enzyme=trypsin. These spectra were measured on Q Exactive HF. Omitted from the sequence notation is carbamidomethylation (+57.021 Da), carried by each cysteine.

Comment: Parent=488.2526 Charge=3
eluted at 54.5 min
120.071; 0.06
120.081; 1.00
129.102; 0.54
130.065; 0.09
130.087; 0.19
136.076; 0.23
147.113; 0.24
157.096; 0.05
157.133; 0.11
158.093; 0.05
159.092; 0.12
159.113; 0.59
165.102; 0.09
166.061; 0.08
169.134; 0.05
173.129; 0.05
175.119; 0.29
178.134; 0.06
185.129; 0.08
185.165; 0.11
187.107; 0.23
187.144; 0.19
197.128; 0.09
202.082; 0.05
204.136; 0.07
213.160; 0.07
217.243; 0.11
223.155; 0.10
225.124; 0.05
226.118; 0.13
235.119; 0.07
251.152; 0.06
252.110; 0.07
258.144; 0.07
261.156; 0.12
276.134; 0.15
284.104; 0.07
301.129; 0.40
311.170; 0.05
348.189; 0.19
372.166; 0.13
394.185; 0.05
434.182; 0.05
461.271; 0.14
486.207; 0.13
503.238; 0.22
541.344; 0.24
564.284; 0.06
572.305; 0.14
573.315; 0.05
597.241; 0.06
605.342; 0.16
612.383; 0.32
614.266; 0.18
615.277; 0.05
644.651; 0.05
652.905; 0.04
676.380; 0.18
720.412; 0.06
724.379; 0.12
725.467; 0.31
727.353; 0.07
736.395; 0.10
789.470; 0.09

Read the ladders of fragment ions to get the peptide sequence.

With m/z 488.2526 and charge 3+, the precursor has a neutral mass of 1461.736 Da.

The y ladder begins at 19.018 (water plus a proton) and is read from the C-terminus:
y1 147.113: +128.095 = K
y2 261.156: +114.043 = N
y3 348.189: +87.033 = S
y4 461.271: +113.082 = L/I
y6 736.395: +275.124 = perhaps F + Q, or K + M(+15.99) (order unknown)
Taking the last y ion from MH+ leaves 726.35 = an unread stretch

b series, N-terminal end first, starting from the mass of a proton (1.007):
b2 301.129: +300.122 = perhaps H + Y, or N + W (order unknown)
b3 372.166: +71.037 = A
b4 486.207: +114.041 = N
b5 614.266: +128.059 = Q
b6 727.353: +113.087 = L/I

What the steps support is [gap 300.122]ANQL[gap 275.124]LSNK; they leave the rest open. Mass does not tell L from I, so L stands for either.

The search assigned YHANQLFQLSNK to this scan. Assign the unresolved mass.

YH accounts for the 300.122 gap (calc. 300.122).
FQ accounts for the 275.124 gap (calc. 275.127).
Its calculated mass is 1461.736 Da, and the precursor gives 1461.736.

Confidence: 0.99
Labelled peaks:
120.08	immonium F
129.10	y1-18
301.13	b2
147.11	y1
136.08	immonium Y
130.09	y1-17
348.19	y3
614.27	b5
461.27	y4
572.31	y5-17
372.17	b3
486.21	b4
261.16	y2
736.40	y6
727.35	b6
597.24	b5-17